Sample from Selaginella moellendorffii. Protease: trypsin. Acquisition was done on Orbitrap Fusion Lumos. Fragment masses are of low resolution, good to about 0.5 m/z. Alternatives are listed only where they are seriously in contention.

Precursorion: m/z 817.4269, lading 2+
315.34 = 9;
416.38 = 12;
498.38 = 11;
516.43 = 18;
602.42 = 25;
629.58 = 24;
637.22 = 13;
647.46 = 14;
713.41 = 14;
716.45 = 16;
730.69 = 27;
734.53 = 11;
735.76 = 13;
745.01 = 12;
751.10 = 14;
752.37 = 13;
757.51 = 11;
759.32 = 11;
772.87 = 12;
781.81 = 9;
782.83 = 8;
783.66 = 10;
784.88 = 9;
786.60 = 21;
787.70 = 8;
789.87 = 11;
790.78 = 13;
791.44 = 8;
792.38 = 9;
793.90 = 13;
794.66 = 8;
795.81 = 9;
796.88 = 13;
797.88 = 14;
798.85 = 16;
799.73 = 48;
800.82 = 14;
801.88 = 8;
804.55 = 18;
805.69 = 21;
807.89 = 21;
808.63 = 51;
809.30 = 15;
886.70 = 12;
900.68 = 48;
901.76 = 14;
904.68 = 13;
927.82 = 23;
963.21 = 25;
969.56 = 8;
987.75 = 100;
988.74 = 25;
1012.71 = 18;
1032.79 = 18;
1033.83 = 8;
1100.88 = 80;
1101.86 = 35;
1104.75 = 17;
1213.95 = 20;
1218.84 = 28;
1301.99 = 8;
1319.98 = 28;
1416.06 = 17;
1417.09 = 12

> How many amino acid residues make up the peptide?
It has 16 residues.

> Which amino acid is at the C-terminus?
Lysine (K).

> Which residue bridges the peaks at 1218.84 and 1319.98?
The interval measures 101.14 and matches threonine (T), residue mass 101.05.

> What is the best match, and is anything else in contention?
* AM[Oxidation]TTIISGLQGETPAK, 0.99

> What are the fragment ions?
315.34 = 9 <y3>;
416.38 = 12 <y4>;
498.38 = 11 <n/a>;
516.43 = 18 <b5-H2O>;
602.42 = 25 <y6>;
629.58 = 24 <b6-H2O>;
637.22 = 13 <n/a>;
647.46 = 14 <b6>;
713.41 = 14 <n/a>;
716.45 = 16 <n/a>;
730.69 = 27 <y7>;
734.53 = 11 <b7>;
735.76 = 13 <n/a>;
745.01 = 12 <n/a>;
751.10 = 14 <n/a>;
752.37 = 13 <n/a>;
757.51 = 11 <n/a>;
759.32 = 11 <n/a>;
772.87 = 12 <n/a>;
781.81 = 9 <n/a>;
782.83 = 8 <n/a>;
783.66 = 10 <n/a>;
784.88 = 9 <n/a>;
786.60 = 21 <n/a>;
787.70 = 8 <n/a>;
789.87 = 11 <n/a>;
790.78 = 13 <n/a>;
791.44 = 8 <n/a>;
792.38 = 9 <n/a>;
793.90 = 13 <n/a>;
794.66 = 8 <n/a>;
795.81 = 9 <n/a>;
796.88 = 13 <n/a>;
797.88 = 14 <n/a>;
798.85 = 16 <n/a>;
799.73 = 48 <n/a>;
800.82 = 14 <n/a>;
801.88 = 8 <n/a>;
804.55 = 18 <n/a>;
805.69 = 21 <n/a>;
807.89 = 21 <n/a>;
808.63 = 51 <parent-H2O++>;
809.30 = 15 <n/a>;
886.70 = 12 <b9-H2O>;
900.68 = 48 <y9>;
901.76 = 14 <y9 isotope>;
904.68 = 13 <b9>;
927.82 = 23 <n/a>;
963.21 = 25 <n/a>;
969.56 = 8 <n/a>;
987.75 = 100 <y10>;
988.74 = 25 <y10 isotope>;
1012.71 = 18 <n/a>;
1032.79 = 18 <b10>;
1033.83 = 8 <b10 isotope>;
1100.88 = 80 <y11>;
1101.86 = 35 <y11 isotope>;
1104.75 = 17 <n/a>;
1213.95 = 20 <y12>;
1218.84 = 28 <b12>;
1301.99 = 8 <b13-H2O>;
1319.98 = 28 <b13>;
1416.06 = 17 <y14>;
1417.09 = 12 <y14 isotope>

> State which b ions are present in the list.
b6, b7, b9, b10, b12 and b13.

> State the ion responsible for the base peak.
m/z: 987.75 | Ion: y10 | Description: the last 10 residues (SGLQGETPAK), charge 1+